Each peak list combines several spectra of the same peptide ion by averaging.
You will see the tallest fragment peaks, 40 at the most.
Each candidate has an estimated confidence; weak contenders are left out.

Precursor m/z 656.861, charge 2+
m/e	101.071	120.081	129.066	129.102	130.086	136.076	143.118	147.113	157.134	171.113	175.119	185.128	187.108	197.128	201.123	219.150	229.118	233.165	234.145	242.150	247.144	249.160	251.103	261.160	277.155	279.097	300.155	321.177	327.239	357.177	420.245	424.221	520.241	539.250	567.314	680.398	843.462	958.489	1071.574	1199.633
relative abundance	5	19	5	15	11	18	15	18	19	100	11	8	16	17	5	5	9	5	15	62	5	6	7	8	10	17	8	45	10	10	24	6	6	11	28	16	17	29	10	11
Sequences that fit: {"LGALDYLFVSSK": 0.99}
Chemical formula: C62H97N13O18 | Theoretical neutral mass: 1311.7075 Da | From protein: HTH-type transcriptional regulator ArgP (argP, P0A8S1) | Species: Escherichia coli | Order not fixed by the main ion series: none
Assignments: b2 = 171.113 | b3 = 242.150 | y3 = 321.177 | y8 = 958.489 | y5 = 567.314 | y4 = 420.245 | internal-AL-28 = 157.134 | Imm-F = 120.081 | y1 = 147.113 | Imm-Y = 136.076 | internal-DY = 279.097 | y7 = 843.462 | y6 = 680.398 | internal-VS = 187.108 | y2 = 234.145 | y1-18 = 129.102 | a2 = 143.118 | y11 = 1199.633 | internal-DYLF = 539.250 | y1-17 = 130.086 | internal-YL = 277.155 | internal-GALD = 357.177 | y9 = 1071.574 | internal-LD = 229.118 | internal-ALD = 300.155 | internal-AL = 185.128 | internal-LF = 261.160 | internal-DY-28 = 251.103 | internal-YLF = 424.221 | internal-YL-28 = 249.160 | internal-LD-28 = 201.123 | internal-FV-28 = 219.150 | internal-LF-28 = 233.165 | internal-GA-28 = 101.071 | internal-FV = 247.144 | internal-GA = 129.066

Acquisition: Organism: Escherichia coli. Fragmentation mode: HCD.